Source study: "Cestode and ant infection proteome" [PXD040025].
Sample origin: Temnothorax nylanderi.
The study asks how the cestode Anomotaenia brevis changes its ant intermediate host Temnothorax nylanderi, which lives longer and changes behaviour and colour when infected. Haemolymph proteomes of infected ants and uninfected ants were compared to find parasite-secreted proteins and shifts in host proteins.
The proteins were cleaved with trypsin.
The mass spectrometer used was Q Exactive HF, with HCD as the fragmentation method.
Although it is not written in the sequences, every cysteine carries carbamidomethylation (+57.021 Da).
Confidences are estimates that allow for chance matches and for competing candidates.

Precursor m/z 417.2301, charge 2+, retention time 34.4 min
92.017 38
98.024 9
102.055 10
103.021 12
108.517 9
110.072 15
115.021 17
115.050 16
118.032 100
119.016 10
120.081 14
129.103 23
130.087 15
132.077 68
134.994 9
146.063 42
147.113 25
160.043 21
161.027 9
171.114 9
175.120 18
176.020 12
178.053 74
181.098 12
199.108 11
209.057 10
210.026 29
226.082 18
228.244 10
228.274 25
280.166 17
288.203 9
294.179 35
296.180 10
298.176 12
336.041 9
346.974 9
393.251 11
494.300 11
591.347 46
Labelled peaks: 147.113 (y1 +K); 294.179 (y2 +F); 393.251 (y3 +V); 494.300 (y4 +T); 591.347 (y5 +P); 296.180 (y5++); 129.103 (y1-H2O); 130.087 (y1-NH3); 226.082 (b2-NH3); 280.166 (internal PTV-H2O); 298.176 (internal PTV); 120.081 (imm. F)
Sequences that fit:
1) NQPTVFK (0.99)
PTMs: none
Chemical formula: C38H60N10O11
Calculated mass: 832.4443 Da
Explained intensity: 28%